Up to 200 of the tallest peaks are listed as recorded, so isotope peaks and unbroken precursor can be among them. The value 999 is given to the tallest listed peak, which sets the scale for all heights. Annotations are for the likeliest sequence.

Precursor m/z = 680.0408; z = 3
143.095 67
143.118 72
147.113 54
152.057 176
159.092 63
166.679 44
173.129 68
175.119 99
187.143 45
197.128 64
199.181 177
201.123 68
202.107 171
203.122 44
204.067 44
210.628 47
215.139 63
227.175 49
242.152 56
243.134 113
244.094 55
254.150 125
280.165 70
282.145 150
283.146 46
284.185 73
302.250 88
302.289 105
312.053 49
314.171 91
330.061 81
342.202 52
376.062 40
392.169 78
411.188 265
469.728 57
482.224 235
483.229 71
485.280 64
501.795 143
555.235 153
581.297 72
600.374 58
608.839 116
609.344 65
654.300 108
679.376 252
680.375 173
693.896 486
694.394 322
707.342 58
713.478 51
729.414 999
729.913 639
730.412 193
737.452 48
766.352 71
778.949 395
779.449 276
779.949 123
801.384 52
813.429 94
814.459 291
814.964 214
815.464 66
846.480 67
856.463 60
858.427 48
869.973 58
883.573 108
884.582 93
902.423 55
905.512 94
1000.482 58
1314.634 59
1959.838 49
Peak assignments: y1 at 175.119 | int(LE-CO) at 215.139 | int(LE) at 243.134 | a3 at 254.150 | b3 at 282.145 | b3 isotope at 283.146 | int(LEA) at 314.171 | b4 at 411.188 | b5 at 482.224 | b5 isotope at 483.229 | y9^2 at 501.795 | b6 at 581.297 | y11^2 at 608.839 | y11^2 isotope at 609.344 | y13^2 at 693.896 | y13^2 isotope at 694.394 | y14^2 at 729.414 | y14^2 isotope at 729.913 | y14^2 2nd isotope at 730.412 | y15^2 at 778.949 | y15^2 isotope at 779.449 | y15^2 2nd isotope at 779.949 | y16^2 at 814.459 | y16^2 isotope at 814.964 | y16^2 2nd isotope at 815.464 | y8 at 846.480
Match: (-17.03)-QGLEAVAGLVDRPTAFVVGR
P(correct): 90%
Close rivals: none
Modifications: cyclisation to pyroglutamate on the N-terminus
Elemental formula: C91H148N26O27
Explained intensity: 59%
Cleavages seen: 9 of 19
Protein match: ND11 homolog, NADH dehydrogenase (Ubiquinone) subunit 11 (ND11, D8LJZ5)
Location: 192-211
Neutral mass: 2037.101 Da

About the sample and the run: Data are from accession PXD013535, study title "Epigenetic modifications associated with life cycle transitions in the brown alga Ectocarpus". Derived from Ectocarpus siliculosus. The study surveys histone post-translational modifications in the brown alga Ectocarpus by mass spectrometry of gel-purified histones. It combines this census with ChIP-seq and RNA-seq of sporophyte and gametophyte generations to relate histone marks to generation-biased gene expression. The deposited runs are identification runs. Sample conditions: strain: Ec32; material: histones from isolated nuclei; extract: acid-extracted histones, SDS-PAGE gel band, protease digest. Proteins were digested with trypsin. Which instrument and fragmentation? Q Exactive HF-X and HCD.